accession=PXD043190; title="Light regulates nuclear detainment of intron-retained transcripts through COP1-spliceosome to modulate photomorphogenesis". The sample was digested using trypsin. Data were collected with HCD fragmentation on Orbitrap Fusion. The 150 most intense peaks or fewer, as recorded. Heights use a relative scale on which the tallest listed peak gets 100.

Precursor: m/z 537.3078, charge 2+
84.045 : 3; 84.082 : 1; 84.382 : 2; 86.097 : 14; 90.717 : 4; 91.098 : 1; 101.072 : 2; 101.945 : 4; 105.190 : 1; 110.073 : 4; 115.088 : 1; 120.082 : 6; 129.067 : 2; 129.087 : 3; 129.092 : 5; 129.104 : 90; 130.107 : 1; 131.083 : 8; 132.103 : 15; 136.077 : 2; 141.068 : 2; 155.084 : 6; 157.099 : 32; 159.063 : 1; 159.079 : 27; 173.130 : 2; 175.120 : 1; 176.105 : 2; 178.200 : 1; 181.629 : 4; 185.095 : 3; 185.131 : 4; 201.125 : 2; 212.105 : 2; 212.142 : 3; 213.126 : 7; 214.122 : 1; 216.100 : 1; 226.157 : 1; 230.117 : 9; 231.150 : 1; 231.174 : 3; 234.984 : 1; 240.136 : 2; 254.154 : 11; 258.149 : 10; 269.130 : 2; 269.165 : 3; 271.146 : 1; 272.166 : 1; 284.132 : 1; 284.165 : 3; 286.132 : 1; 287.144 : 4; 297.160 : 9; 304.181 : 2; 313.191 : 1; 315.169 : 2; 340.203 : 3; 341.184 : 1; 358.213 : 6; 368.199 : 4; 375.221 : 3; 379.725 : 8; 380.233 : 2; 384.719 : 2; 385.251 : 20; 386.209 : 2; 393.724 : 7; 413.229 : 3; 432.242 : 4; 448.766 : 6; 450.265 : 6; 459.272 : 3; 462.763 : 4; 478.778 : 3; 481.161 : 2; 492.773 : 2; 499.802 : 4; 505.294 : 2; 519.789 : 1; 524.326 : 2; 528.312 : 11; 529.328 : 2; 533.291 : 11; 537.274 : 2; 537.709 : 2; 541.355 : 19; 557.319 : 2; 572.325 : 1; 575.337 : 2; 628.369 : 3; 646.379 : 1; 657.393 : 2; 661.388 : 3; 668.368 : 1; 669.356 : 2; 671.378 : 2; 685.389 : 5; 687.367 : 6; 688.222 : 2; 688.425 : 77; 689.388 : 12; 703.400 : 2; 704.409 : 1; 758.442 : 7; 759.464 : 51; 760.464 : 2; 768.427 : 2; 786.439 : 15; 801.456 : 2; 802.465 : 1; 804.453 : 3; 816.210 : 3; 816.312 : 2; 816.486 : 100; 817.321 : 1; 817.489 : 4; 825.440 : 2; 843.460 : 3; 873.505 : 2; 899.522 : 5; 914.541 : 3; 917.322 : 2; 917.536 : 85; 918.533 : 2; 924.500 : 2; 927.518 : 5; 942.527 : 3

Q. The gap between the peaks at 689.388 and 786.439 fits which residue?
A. It works out to 97.051, which fits proline (P) (residue mass 97.053).

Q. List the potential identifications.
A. GVTGAFRPGVL, 0.99

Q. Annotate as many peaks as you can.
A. L/I immonium 86.097, internal GA-CO 101.072, F immonium 120.082, internal GA 129.067, a2 129.104, a2 M+1 130.107, internal TG-CO 131.083, y1 132.103, internal TG-H2O 141.068, internal PG 155.084, b2 157.099, internal TG 159.079, internal VT-CO 173.130, internal VT 201.125, internal TGA-H2O 212.105, internal TGA 230.117, y2 231.174, b3-H2O 240.136, internal PGV 254.154, b3 258.149, b4-H2O 297.160, internal FR 304.181, b4 315.169, a5 358.213, b5-H2O 368.199, internal AFR 375.221, y7++ 380.233, b8-H2O++ 384.719, y4 385.251, b5 386.209, b8++ 393.724, b9-H2O++ 413.229, internal GAFR 432.242, y9-H2O++ 450.265, y9++ 459.272, b10-H2O++ 462.763, y10-H2O++ 499.802, y5-NH3 524.326, precursor-H2O++ 528.312, y5 541.355, a7 661.388, b7-H2O 671.378, y6 688.425, b7 689.388, a8 758.442, y7 759.464, y7 M+1 760.464, b8-H2O 768.427, b8 786.439, y8 816.486, y8 M+1 817.489, b9 843.460, y9-H2O 899.522, a10 914.541, y9 917.536, y9 M+1 918.533, b10 942.527

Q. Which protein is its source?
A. ABC transporter G family member 36 (ABCG36, Q9XIE2), residues 897 to 907 (other genes whose proteins hold it: 2).